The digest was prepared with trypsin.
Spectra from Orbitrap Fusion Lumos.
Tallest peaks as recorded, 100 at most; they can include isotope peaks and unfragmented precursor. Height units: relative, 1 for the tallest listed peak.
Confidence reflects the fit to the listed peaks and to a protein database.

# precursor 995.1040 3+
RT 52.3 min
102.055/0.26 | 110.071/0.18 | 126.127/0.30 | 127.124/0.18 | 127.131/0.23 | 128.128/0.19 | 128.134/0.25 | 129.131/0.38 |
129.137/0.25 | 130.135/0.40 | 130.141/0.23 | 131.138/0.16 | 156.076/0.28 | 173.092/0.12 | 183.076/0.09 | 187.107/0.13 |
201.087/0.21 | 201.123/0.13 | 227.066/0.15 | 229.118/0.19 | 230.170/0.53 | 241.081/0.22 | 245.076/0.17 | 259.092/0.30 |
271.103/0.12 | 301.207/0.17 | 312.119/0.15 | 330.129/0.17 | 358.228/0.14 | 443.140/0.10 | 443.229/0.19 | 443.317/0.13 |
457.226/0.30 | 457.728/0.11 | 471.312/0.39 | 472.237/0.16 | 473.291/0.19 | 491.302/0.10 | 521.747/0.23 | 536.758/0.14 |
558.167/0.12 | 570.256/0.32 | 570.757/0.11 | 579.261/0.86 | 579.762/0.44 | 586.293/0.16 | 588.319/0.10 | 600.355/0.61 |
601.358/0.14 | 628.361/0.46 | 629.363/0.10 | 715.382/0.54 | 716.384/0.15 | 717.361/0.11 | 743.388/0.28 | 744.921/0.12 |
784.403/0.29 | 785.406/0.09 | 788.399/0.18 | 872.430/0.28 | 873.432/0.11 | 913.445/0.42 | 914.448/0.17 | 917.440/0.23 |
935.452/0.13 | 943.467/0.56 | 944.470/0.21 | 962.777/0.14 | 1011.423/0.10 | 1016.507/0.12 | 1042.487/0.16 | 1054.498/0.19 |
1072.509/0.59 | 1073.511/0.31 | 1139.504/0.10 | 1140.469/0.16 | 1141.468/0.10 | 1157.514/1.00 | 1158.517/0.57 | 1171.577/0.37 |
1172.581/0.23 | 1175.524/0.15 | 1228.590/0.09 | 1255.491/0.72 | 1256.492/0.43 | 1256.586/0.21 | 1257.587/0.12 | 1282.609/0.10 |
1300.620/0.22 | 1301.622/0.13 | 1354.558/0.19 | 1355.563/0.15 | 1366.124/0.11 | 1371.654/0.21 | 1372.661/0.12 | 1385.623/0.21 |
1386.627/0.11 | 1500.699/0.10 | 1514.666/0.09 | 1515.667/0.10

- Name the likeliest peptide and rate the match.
  [+229.1629]-AGLEDS[+79.9663]EEDVEEAEVEAEDK[+229.1629]DH
Confidence in the match: 99%

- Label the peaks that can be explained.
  {"156.076": "y1", "271.103": "y2", "628.361": "y3", "743.388": "y4", "872.430": "y5", "943.467": "y6", "472.237": "y6++", "1072.509": "y7", "536.758": "y7++", "1171.577": "y8", "586.293": "y8++", "1300.620": "y9", "1371.654": "y10", "1500.699": "y11", "301.207": "b1", "358.228": "b2", "471.312": "b3", "600.355": "b4", "715.382": "b5", "1011.423": "b7", "1140.469": "b8", "1255.491": "b9", "1354.558": "b10", "1054.498": "y7-H2O", "1282.609": "y9-H2O", "784.403": "b6-H3PO4", "913.445": "b7-H3PO4", "1042.487": "b8-H3PO4", "1157.514": "b9-H3PO4", "1256.586": "b10-H3PO4", "1385.623": "b11-H3PO4", "1514.666": "b12-H3PO4", "443.317": "a3", "173.092": "int. EA-CO", "183.076": "int. EA-H2O", "201.087": "int. EA", "201.123": "int. VE-CO", "227.066": "int. ED-H2O", "229.118": "int. VE", "241.081": "int. EE-H2O", "245.076": "int. ED", "259.092": "int. EE", "312.119": "int. EEA-H2O", "330.129": "int. EEA", "473.291": "int. DK[+229.1629]", "588.319": "int. DK[+229.1629]D", "717.361": "int. EDK[+229.1629]D", "102.055": "imm. E", "110.071": "imm. H", "230.170": "intact tag", "126.127": "tag reporter", "127.124": "tag reporter", "127.131": "tag reporter", "128.128": "tag reporter", "128.134": "tag reporter", "129.131": "tag reporter", "129.137": "tag reporter", "130.135": "tag reporter", "130.141": "tag reporter", "131.138": "tag reporter", "601.358": "b4 13C", "629.363": "y3 13C", "716.384": "b5 13C", "785.406": "b6-H3PO4 13C", "873.432": "y5 13C", "914.448": "b7-H3PO4 13C", "944.470": "y6 13C", "1073.511": "y7 13C", "1141.468": "b8 13C", "1158.517": "b9-H3PO4 13C", "1172.581": "y8 13C", "1256.492": "b9 13C", "1257.587": "b10-H3PO4 13C", "1301.622": "y9 13C", "1355.563": "b10 13C", "1372.661": "y10 13C", "1386.627": "b11-H3PO4 13C", "1515.667": "b12-H3PO4 13C"}

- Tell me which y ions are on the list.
  y1, y2, y3, y4, y5, y6, y7, y8, y9, y10 and y11.

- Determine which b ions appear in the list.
  b1, b2, b3, b4, b5, b7, b8, b9 and b10.